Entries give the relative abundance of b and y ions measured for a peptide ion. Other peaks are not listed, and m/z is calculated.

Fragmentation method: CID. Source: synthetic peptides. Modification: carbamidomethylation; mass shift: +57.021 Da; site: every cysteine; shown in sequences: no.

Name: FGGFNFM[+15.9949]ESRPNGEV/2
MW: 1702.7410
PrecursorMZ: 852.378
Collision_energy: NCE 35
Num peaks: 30
262.119 22 b(3)
304.150 12 y(3)
409.187 34 b(4)
418.193 5 y(4)
444.215 9 y(8)^2
515.246 410 y(5)
523.230 54 b(5)
591.266 9 y(10)^2
595.258 25 b(10)^2
648.288 44 y(11)^2
670.298 54 b(6)
671.347 251 y(6)
700.806 159 b(12)^2
721.822 124 y(12)^2
729.317 105 b(13)^2
750.333 96 y(13)^2
758.379 298 y(7)
793.838 999 b(14)^2
817.334 117 b(7)
887.422 245 y(8)
946.376 64 b(8)
1033.408 41 b(9)
1034.457 248 y(9)
1181.526 225 y(10)
1189.510 557 b(10)
1286.562 4 b(11)
1295.568 134 y(11)
1400.605 10 b(12)
1442.637 14 y(12)
1499.658 5 y(13)

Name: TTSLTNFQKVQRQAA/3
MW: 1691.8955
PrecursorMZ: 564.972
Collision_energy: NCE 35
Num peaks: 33
161.092 1 y(2)
203.103 38 b(2)
223.130 1 y(4)^2
287.159 2 y(5)^2
289.151 2 y(3)
290.135 8 b(3)
336.693 5 y(6)^2
400.741 17 y(7)^2
403.219 21 b(4)
445.252 11 y(4)
464.770 16 y(8)^2
504.266 14 b(5)
511.269 35 b(9)^2
538.304 69 y(9)^2
573.310 21 y(5)
595.325 81 y(10)^2
618.309 7 b(6)
624.833 5 b(11)^2
645.849 262 y(11)^2
672.379 17 y(6)
702.391 138 y(12)^2
702.883 138 b(12)^2
745.907 999 y(13)^2
765.378 6 b(7)
766.913 11 b(13)^2
796.431 32 y(14)^2
800.474 5 y(7)
802.431 40 b(14)^2
893.436 3 b(8)
928.532 3 y(8)
1021.531 1 b(9)
1075.601 1 y(9)
1120.600 1 b(10)

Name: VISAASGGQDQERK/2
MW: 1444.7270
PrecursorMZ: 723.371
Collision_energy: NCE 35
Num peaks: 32
213.160 18 b(2)
300.192 30 b(3)
303.214 105 y(2)
371.229 22 b(4)
430.715 10 y(7)^2
432.257 70 y(3)
442.266 37 b(5)
459.225 31 y(8)^2
502.741 103 y(9)^2
529.298 46 b(6)
538.260 138 y(10)^2
560.315 412 y(4)
573.779 172 y(11)^2
586.320 16 b(7)
617.295 999 y(12)^2
643.341 14 b(8)
650.318 17 b(13)^2
673.837 211 y(13)^2
675.342 128 y(5)
771.400 37 b(9)
803.401 51 y(6)
860.422 159 y(7)
886.427 137 b(10)
917.444 402 y(8)
1004.476 536 y(9)
1014.485 11 b(11)
1075.513 234 y(10)
1143.528 48 b(12)
1146.550 59 y(11)
1233.582 254 y(12)
1299.629 37 b(13)
1346.666 2 y(13)

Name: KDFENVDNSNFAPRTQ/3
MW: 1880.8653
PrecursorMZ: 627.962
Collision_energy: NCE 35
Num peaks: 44
196.102 1 b(3)^2
244.129 13 b(2)
248.124 7 y(2)
251.143 60 y(4)^2
286.661 36 y(5)^2
360.195 37 y(6)^2
367.179 3 b(6)^2
391.198 11 b(3)
404.225 22 y(3)
417.217 26 y(7)^2
424.693 5 b(7)^2
460.733 26 y(8)^2
481.714 16 b(8)^2
501.278 999 y(4)
517.754 18 y(9)^2
520.240 24 b(4)
525.230 78 b(9)^2
572.315 396 y(5)
575.268 38 y(10)^2
582.252 148 b(10)^2
624.802 1 y(11)^2
634.283 24 b(5)
655.786 254 b(11)^2
691.305 348 b(12)^2
719.383 190 y(6)
733.352 75 b(6)
739.831 13 b(13)^2
746.345 14 y(13)^2
817.882 24 b(14)^2
819.879 62 y(14)^2
833.426 48 y(7)
848.378 31 b(7)
868.405 128 b(15)^2
877.392 23 y(15)^2
920.458 9 y(8)
962.421 33 b(8)
1034.501 3 y(9)
1049.453 29 b(9)
1149.528 2 y(10)
1163.496 33 b(10)
1248.597 3 y(11)
1310.565 10 b(11)
1362.640 1 y(12)
1381.602 13 b(12)